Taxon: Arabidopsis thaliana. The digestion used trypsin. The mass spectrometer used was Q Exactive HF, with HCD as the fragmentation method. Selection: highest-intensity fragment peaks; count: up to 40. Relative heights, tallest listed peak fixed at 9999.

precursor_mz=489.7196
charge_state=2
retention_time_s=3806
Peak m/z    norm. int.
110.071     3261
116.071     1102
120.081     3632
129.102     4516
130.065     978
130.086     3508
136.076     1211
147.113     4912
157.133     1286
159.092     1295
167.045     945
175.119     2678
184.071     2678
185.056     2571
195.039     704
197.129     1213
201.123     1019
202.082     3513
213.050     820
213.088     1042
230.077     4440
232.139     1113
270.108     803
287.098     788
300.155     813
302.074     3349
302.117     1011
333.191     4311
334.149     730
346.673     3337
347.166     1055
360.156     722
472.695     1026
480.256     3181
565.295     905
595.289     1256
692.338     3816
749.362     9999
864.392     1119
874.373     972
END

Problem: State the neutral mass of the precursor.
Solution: Neutral mass = 2 × (m/z − 1.00728) = 977.425 Da.

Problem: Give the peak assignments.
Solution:
147.113 → y1 +K
333.191 → y2 +W
480.256 → y3 +F
595.289 → y4 +D
692.338 → y5 +P
346.673 → y5^2
749.362 → y6 +G
864.392 → y7 +D
230.077 → b2 +ND
287.098 → b3 +G
129.102 → y1-18
130.086 → y1-17
213.050 → b2-17
202.082 → a2
213.088 → internal-PD
270.108 → internal-DGP
360.156 → internal-PDF
120.081 → immonium F
159.092 → immonium W

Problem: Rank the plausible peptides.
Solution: NDGPDFWK (99%)

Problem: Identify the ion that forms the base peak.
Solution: m/z 749.362 = y6; the last 6 residues (GPDFWK), charge 1+.

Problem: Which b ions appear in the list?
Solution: b2 and b3.

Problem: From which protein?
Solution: (thale cress) hypothetical protein (AT9943_LOCUS5896, A0A7G2EA08), residues 1140 to 1147; number of other genes with the same peptide: 5.